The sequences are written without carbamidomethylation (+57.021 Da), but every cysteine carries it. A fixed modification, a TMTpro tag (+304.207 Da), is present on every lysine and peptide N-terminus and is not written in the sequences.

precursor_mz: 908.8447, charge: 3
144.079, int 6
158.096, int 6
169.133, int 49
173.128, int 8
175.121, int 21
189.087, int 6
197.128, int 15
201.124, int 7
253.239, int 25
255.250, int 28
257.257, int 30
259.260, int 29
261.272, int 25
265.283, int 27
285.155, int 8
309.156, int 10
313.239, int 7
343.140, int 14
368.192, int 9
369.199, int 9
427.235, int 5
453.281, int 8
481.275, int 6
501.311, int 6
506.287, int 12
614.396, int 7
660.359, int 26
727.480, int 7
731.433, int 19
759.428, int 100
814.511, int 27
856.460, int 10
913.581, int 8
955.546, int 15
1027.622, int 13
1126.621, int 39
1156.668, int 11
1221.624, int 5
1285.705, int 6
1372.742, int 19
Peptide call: GGSPGVPVNGLISEENVSLLAAALR 0.99
Elemental formula: C113[13C]7H203N31[15N]2O38
Calculated monoisotopic mass: 2723.5142 Da
Matched intensity: 64%
Species: Cricetulus griseus
Precursor neutral mass: 2723.512 Da
Annotation: 169.133 internal-VP-CO, 173.128 internal-IS-CO, 175.121 y1, 197.128 internal-VP, 201.124 internal-IS, 285.155 internal-NGL, 368.192 internal-PVNG, 481.275 internal-PVNGL, 501.311 y5, 506.287 b3, 614.396 y6, 660.359 b5, 727.480 y7, 731.433 a6, 759.428 b6, 814.511 y8, 913.581 y9, 955.546 b8, 1027.622 y10, 1126.621 b10, 1156.668 y11, 1285.705 y12, 1372.742 y13

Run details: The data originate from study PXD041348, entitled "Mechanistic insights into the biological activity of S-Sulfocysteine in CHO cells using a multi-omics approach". Sample from Cricetulus griseus. Conditions of this sample: run type: fraction series; strain: CHO-K1 GS; material: cells; extract: tryptic peptides, high pH reversed-phase fraction; fraction: fraction 4. Protein digestion was performed with trypsin. The experiment used timsTOF Pro as its mass spectrometer.